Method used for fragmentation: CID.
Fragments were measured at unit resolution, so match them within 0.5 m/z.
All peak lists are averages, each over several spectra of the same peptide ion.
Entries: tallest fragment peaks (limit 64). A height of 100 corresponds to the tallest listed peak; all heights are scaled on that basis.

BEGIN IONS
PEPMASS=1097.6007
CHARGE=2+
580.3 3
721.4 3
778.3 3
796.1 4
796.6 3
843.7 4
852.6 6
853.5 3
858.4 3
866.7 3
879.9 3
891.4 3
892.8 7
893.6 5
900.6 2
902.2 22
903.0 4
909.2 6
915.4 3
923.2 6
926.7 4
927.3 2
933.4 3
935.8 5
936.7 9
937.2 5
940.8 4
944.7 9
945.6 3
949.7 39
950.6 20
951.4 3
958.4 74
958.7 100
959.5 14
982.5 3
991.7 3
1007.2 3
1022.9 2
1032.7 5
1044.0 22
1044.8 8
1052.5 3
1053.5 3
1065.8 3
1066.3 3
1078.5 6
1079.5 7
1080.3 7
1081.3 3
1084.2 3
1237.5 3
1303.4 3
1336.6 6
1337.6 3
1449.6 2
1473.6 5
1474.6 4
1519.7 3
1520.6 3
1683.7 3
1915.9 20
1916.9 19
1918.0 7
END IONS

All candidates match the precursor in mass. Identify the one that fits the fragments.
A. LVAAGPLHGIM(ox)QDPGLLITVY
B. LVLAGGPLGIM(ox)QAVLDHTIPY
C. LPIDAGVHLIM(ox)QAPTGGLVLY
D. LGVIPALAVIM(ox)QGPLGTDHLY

The answer is B, LVLAGGPLGIM(ox)QAVLDHTIPY. Count of matched b and y ions: 6 for A, 15 for B, 4 for C and 4 for D.

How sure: 99%
Peak labels: a7 at 580.3; b8 at 721.4; b9 at 778.3; y7 at 858.4; b10 at 891.4; b18(2+) at 902.2; b19-H2O(2+) at 949.7; b19(2+) at 958.7; b13 at 1237.5; y11 at 1303.4; b14 at 1336.6; b14 M+1 at 1337.6; b15 at 1449.6; y13 at 1473.6; y13 M+1 at 1474.6; b19 at 1915.9; b19 M+1 at 1916.9